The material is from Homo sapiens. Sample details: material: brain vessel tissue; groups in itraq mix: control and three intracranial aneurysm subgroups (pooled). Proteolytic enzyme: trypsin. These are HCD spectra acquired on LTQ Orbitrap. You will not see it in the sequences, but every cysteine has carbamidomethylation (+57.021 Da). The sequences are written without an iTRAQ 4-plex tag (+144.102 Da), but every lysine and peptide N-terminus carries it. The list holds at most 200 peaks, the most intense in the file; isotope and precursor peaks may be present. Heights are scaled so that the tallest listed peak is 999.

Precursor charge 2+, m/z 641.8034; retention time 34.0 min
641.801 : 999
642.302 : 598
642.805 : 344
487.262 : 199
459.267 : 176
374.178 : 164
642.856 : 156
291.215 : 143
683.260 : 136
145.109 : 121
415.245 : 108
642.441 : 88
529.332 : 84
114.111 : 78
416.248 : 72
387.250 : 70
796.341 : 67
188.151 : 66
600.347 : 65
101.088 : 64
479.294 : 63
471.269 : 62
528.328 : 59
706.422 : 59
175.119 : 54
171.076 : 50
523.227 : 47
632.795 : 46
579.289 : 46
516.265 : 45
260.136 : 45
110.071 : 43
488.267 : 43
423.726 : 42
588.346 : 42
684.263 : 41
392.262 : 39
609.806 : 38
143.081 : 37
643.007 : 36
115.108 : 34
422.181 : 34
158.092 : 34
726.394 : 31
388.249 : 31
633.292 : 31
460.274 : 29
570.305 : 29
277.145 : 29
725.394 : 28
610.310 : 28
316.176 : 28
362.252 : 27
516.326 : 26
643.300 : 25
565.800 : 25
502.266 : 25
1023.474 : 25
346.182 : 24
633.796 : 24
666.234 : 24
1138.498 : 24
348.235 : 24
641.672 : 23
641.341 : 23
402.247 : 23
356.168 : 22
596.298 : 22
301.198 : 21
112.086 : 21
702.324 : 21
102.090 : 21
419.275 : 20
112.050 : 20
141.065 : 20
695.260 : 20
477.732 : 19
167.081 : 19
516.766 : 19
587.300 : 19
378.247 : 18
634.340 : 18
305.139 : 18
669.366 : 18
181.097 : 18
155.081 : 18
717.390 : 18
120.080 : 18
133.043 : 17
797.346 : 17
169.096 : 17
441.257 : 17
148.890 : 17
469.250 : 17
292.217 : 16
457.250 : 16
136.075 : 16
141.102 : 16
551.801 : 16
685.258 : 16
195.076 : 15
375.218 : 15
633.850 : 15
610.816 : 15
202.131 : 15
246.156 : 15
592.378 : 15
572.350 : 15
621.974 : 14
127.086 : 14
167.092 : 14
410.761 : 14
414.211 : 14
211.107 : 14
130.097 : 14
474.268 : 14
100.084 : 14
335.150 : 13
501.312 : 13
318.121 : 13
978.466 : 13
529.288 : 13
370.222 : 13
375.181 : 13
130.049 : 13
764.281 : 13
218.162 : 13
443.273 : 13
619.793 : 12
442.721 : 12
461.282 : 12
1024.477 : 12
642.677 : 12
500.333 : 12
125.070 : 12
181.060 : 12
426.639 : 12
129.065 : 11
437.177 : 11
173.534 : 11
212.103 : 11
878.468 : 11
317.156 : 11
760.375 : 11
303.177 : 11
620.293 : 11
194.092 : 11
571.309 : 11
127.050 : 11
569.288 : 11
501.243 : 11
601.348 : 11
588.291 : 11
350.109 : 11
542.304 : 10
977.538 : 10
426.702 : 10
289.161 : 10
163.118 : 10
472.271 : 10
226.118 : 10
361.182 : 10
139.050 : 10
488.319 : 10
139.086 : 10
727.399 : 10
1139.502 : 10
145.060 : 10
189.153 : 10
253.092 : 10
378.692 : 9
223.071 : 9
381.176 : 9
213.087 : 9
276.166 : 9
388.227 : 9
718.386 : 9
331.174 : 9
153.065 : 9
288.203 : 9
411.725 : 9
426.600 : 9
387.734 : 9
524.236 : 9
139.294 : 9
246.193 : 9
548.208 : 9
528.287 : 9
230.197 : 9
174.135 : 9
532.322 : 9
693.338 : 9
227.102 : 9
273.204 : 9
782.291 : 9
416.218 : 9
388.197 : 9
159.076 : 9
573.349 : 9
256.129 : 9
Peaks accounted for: y1 +R 175.119, y2 +C 335.150, y3 +S 422.181, y4 +T 523.227, y5 +C 683.260, y6 +I 796.341, y9 +GGL 1023.474, b1 +D 260.136, b2 +G 317.156, b3 +G 374.178, b4 +L 487.262, b5 +I 600.347, b6 +C 760.375, y1-NH3 158.092, y2-NH3 318.121, y5-NH3 666.234, b3-H2O 356.168, b4-H2O 469.250, a2 289.161, a3 346.182, a4 459.267, a5 572.350, precursor-H2O 2+ 632.795, precursor 2+ 641.801, imm(R-NH3) 112.086, imm(C(cam)) 133.043, whole tag 145.109, tag reporter 114.111, tag reporter 115.108, b3 iso1 375.181, a4 iso1 460.274, a4 iso2 461.282, b4 iso1 488.267, y4 iso1 524.236, a5 iso1 573.349, b5 iso1 601.348, precursor-H2O 2+ iso1 633.292, precursor-H2O 2+ iso2 633.796, precursor 2+ iso1 642.302, precursor 2+ iso2 642.805, precursor 2+ iso3 643.300, y5 iso1 684.263, y6 iso1 797.346, y9 iso1 1024.477
Proposed peptide: DGGLICTSCR
How sure: 99%
Lower-ranked matches: none
Chemical formula: C47[13C]3H87N16[15N]O18S2; Theoretical neutral mass: 1281.5927 Da; Intensity explained: 52%; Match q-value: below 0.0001; Protein's organism: Homo sapiens; Precursor neutral mass: 1281.592 Da; Order not shown by the fragments: none